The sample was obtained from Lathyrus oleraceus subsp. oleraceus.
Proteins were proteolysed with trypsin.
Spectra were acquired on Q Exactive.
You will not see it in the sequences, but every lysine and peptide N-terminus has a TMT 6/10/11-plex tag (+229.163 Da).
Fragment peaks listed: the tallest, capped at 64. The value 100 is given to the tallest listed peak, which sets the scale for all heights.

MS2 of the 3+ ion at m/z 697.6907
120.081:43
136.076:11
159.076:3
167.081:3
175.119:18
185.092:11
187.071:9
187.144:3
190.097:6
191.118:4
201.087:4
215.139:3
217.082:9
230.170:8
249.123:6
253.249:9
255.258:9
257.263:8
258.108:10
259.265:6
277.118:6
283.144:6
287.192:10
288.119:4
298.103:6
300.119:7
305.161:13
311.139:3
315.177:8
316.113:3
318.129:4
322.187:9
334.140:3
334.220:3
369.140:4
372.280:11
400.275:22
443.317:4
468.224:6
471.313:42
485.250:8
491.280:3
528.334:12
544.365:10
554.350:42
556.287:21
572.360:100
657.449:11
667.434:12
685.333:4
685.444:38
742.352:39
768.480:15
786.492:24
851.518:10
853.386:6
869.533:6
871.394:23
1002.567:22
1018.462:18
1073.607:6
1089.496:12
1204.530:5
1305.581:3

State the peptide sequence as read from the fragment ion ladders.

Precursor neutral mass is 2090.050 Da (m/z 697.6907, charge state 3+).

The y ladder begins at 19.018 (water plus a proton) and is read from the C-terminus:
y1 175.119: +156.101 = R
y2 322.187: +147.068 = F
y3 485.250: +163.063 = Y
y4 556.287: +71.037 = A
y5 685.333: +129.046 = E
y6 742.352: +57.019 = G
y7 871.394: +129.042 = E
y8 1018.462: +147.068 = F
y9 1089.496: +71.034 = A
y10 1204.530: +115.034 = D
y11 1305.581: +101.051 = T
How far from the last y ion to MH+? 785.48 = a gap, left open

b ions in order from the N-terminus, measured from a proton (1.007):
b1 287.192: +286.185 = G with the terminal +229.16
b2 400.275: +113.083 = L/I
b3 471.313: +71.038 = A
b4 572.360: +101.047 = T
b5 685.444: +113.084 = L/I
b6 786.492: +101.048 = T
b8 1002.567: +216.075 = possibly C + L/I, or D + T, or E + S (order not shown)
b9 1073.607: +71.040 = A

This spectrum was matched to GIATITTDAFEGEAYFR, which has a computed mass of 2090.052 Da. Note that the steps do not separate L from I.

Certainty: confident, 99%
Peaks accounted for:
imm(F): 120.08
imm(Y): 136.08
int DA-CO: 159.08
y1: 175.12
int DA: 187.07
int TI-CO: 187.14
int EA: 201.09
int TI: 215.14
int TD: 217.08
cleaved tag: 230.17
int FE-CO: 249.12
int GEA: 258.11
int FE: 277.12
int YF-CO: 283.14
b1: 287.19
int TDA: 288.12
int EGE-H2O: 298.10
int TTD-H2O: 300.12
y2-NH3: 305.16
int YF: 311.14
int EGE: 316.11
int TTD: 318.13
y2: 322.19
int DAF: 334.14
a2: 372.28
b2: 400.28
a3: 443.32
y3-NH3: 468.22
b3: 471.31
y3: 485.25
a4: 544.37
b4-H2O: 554.35
y4: 556.29
b4: 572.36
a5: 657.45
b5-H2O: 667.43
y5: 685.33
b5: 685.44
y6: 742.35
b6-H2O: 768.48
b6: 786.49
y7-H2O: 853.39
b7-H2O: 869.53
y7: 871.39
b8: 1002.57
y8: 1018.46
b9: 1073.61
y9: 1089.50
y10: 1204.53
y11: 1305.58